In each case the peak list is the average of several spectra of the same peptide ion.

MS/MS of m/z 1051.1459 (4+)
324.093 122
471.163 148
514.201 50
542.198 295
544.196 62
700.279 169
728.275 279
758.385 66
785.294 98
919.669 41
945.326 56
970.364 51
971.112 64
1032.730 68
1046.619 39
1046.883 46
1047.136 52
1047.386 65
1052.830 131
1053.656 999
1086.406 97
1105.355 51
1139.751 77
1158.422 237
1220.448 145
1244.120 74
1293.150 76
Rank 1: YC[Carbamidomethyl]FAWGC[Carbamidomethyl]C[Carbamidomethyl]PLEGATC[Carbamidomethyl]C[Carbamidomethyl]DDHYSC[Carbamidomethyl]C[Carbamidomethyl]PHDYPIC[Carbamidomethyl]N[Deamidated]VR (prob. 0.90)
PTMs: carbamidomethylation on C2, carbamidomethylation on C7, carbamidomethylation on C8, carbamidomethylation on C15, carbamidomethylation on C16, carbamidomethylation on C22, carbamidomethylation on C23, carbamidomethylation on C30 and deamidation on N31; Intensity explained: 46%; Bonds covered: 7 of 32; Residues the ladder does not order: Y1-C2, P9-R33
What each peak is: [(324.093, "b2"), (471.163, "b3"), (514.201, "a4"), (542.198, "b4"), (700.279, "a5"), (728.275, "b5"), (785.294, "b6"), (945.326, "b7"), (970.364, "y31^4+"), (1046.619, "prec-H2O^4+"), (1046.883, "prec-NH3^4+"), (1047.136, "prec-NH3^4+ isotope"), (1047.386, "prec-NH3^4+ 2nd isotope"), (1086.406, "y26^3+"), (1105.355, "b8"), (1139.751, "y27^3+")]

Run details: This one is from Zea mays. These are CID spectra.